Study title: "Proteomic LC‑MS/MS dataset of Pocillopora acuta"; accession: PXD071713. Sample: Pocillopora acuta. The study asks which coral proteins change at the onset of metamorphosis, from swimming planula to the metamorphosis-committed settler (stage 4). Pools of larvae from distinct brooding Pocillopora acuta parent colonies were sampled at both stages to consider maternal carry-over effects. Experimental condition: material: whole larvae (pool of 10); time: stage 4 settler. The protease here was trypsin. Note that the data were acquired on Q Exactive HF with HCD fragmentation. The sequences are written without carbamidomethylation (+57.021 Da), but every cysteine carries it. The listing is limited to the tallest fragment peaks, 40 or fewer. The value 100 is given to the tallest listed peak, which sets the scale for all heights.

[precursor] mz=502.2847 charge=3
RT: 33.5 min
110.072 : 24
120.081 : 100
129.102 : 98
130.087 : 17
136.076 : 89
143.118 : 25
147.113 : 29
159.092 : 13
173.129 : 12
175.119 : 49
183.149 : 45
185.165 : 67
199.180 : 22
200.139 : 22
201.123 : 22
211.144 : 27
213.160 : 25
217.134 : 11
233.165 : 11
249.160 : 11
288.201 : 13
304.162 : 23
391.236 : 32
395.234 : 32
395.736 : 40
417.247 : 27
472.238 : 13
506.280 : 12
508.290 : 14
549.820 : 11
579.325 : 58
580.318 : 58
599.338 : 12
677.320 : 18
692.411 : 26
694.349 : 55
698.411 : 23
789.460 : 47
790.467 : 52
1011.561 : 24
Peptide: ILKEDVLNYIER
Confidence in the match: almost certain, 99%
Next best: nothing close
Chemical formula: C68H113N17O21 | Calculated monoisotopic mass: 1503.8297 Da | Intensity explained: 30% | Cleavages seen: 7 of 11 | Protein: Dihydrolipoamide acetyltransferase component of pyruvate dehydrogenase complex (pdam_00005349, A0A3M6U2U5) | Residues the ladder does not order: I1-D5
Fragment annotation:
110.072 : 24 (unassigned)
120.081 : 100 (unassigned)
129.102 : 98 (unassigned)
130.087 : 17 (unassigned)
136.076 : 89 (immonium Y)
143.118 : 25 (unassigned)
147.113 : 29 (unassigned)
159.092 : 13 (unassigned)
173.129 : 12 (unassigned)
175.119 : 49 (y(1))
183.149 : 45 (unassigned)
185.165 : 67 (unassigned)
199.180 : 22 (a(2))
200.139 : 22 (unassigned)
201.123 : 22 (unassigned)
211.144 : 27 (unassigned)
213.160 : 25 (unassigned)
217.134 : 11 (unassigned)
233.165 : 11 (unassigned)
249.160 : 11 (unassigned)
288.201 : 13 (unassigned)
304.162 : 23 (y(2))
391.236 : 32 (unassigned)
395.234 : 32 (unassigned)
395.736 : 40 (unassigned)
417.247 : 27 (y(3))
472.238 : 13 (int KEDV)
506.280 : 12 (unassigned)
508.290 : 14 (unassigned)
549.820 : 11 (unassigned)
579.325 : 58 (unassigned)
580.318 : 58 (y(4))
599.338 : 12 (b(5))
677.320 : 18 (y(5)-NH3)
692.411 : 26 (unassigned)
694.349 : 55 (y(5))
698.411 : 23 (b(6))
789.460 : 47 (unassigned)
790.467 : 52 (unassigned)
1011.561 : 24 (unassigned)